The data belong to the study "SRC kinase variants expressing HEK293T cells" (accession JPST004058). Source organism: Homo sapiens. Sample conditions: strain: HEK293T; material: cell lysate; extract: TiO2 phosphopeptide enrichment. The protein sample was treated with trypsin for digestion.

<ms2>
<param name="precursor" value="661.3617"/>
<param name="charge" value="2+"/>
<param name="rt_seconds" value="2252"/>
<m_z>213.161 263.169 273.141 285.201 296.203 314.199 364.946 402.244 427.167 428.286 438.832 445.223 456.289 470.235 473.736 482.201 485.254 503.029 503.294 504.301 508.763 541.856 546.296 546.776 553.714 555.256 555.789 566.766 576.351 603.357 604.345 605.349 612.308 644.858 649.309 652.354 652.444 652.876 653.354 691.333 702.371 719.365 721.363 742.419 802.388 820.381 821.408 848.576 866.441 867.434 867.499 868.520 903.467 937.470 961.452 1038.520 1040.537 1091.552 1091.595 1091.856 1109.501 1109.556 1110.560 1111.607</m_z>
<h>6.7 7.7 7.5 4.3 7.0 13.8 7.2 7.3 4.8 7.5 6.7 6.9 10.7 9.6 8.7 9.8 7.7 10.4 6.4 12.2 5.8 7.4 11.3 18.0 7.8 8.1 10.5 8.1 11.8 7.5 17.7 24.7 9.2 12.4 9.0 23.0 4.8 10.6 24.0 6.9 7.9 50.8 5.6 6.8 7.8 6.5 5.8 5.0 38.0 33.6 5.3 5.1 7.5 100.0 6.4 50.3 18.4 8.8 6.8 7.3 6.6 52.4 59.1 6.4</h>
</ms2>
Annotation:
m/z 402.244: y4
m/z 503.294: y5 +T
m/z 604.345: y6 +T
m/z 719.365: y7 +D
m/z 866.441: y8 +F
m/z 937.470: y9 +A
m/z 1038.520: y10 +T
m/z 1109.556: y11 +A
m/z 213.161: b2 +VL
m/z 456.289: b5 +ATA
m/z 603.357: b6 +F
m/z 1091.552: y11-H2O
m/z 546.776: y11-NH3(2+)
m/z 428.286: a5
m/z 652.354: parent-H2O(2+)
m/z 1110.560: y11 13C
Assignment: VLATAFDTTLGGR
Certainty: 99%
Modifications: none
Theoretical neutral mass: 1320.7038 Da
Explained intensity: 51%
Species: Homo sapiens
Observed mass: 1320.709 Da
Order taken from the database: V1-L2, L10-R13